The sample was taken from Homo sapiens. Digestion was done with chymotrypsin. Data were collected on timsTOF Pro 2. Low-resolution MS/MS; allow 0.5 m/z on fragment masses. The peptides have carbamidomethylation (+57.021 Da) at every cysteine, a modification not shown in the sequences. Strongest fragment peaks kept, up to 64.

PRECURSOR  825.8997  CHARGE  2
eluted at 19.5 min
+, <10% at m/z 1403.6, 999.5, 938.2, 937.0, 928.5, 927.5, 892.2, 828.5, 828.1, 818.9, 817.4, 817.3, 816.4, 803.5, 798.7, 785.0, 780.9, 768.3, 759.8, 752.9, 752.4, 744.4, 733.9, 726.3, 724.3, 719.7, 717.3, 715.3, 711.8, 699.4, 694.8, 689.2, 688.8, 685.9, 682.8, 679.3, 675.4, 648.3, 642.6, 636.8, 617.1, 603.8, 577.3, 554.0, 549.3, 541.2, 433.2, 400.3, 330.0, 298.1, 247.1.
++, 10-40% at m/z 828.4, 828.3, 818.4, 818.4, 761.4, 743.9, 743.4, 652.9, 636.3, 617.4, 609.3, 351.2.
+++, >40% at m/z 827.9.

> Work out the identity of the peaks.
- y3, 351.2
- b4, 400.3
- y9++, 541.2
- y5, 609.3
- y11-H2O++, 617.4
- b13++, 679.3
- b7, 699.4
- y6, 724.3
- b14++, 743.4
- b8, 828.4
- b9, 927.5

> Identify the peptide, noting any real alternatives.
SGRVAVEEVDEEGKF
ID confidence: 0.99
Other candidates: none found

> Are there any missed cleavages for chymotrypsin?
No.

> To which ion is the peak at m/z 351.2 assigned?
m/z 351.2 is due to y3, that is, the last 3 residues (GKF), charge 1+.

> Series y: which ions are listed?
y3, y5, y6 and y9.

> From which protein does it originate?
Prelamin-A/C (LMNA, P02545), residues 437 to 451.